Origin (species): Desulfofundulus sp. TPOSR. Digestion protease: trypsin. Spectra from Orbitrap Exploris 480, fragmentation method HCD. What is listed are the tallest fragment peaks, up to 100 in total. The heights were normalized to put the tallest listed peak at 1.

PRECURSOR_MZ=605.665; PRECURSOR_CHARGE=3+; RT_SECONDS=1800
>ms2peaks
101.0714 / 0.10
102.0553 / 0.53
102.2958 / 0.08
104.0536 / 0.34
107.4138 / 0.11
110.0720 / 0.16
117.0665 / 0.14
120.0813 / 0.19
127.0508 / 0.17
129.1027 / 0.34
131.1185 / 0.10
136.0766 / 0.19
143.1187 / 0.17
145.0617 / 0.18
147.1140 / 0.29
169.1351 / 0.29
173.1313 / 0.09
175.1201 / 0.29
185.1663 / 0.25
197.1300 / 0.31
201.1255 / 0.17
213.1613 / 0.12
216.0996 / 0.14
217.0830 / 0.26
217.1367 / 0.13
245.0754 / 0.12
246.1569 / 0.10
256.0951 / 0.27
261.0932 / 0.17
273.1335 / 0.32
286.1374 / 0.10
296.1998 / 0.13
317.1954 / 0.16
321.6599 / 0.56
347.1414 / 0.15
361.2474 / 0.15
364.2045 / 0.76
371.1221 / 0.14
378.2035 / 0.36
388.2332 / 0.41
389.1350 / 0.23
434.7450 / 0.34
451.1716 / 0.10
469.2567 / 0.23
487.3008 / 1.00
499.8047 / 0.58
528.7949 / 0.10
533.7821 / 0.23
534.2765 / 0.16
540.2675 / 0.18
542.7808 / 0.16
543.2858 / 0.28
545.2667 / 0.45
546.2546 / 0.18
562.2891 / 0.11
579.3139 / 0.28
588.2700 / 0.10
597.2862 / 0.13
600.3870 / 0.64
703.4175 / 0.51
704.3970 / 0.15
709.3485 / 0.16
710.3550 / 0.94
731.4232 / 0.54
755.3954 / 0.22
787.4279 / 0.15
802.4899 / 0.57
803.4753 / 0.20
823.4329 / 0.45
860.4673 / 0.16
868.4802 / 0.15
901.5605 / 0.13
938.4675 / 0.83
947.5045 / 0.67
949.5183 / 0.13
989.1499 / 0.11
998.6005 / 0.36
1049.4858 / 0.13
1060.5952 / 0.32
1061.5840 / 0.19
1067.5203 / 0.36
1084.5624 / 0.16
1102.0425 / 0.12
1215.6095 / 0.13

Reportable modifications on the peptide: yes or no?
None to report.

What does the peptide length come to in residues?
Its length is 17 residues.

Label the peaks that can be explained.
y1 175.1201; y2 246.1569; y3 317.1954; y4 388.2332; y5 487.3008; y6 600.3870; y7 731.4232; y8 860.4673; y9 947.5045; y10 1060.5952; b5 545.2667; b5++ 273.1335; b6++ 321.6599; b7 755.3954; b7++ 378.2035; b8 868.4802; b8++ 434.7450; b10 1084.5624; b10++ 542.7808; b11 1215.6095; b9-H2O++ 469.2567; b10-NH3 1067.5203; b10-H2O++ 533.7821; b10-NH3++ 534.2765; internal-LS-CO 173.1313; internal-IV-CO 185.1663; internal-LS 201.1255; internal-IV 213.1613; internal-SE 217.0830; internal-EM 261.0932; imm(E) 102.0553; imm(M) 104.0536; imm(H) 110.0720

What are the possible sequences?
VHGHNPLLSEMIVAAAR
P(correct): 0.99

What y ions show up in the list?
y1, y2, y3, y4, y5, y6, y7, y8, y9 and y10.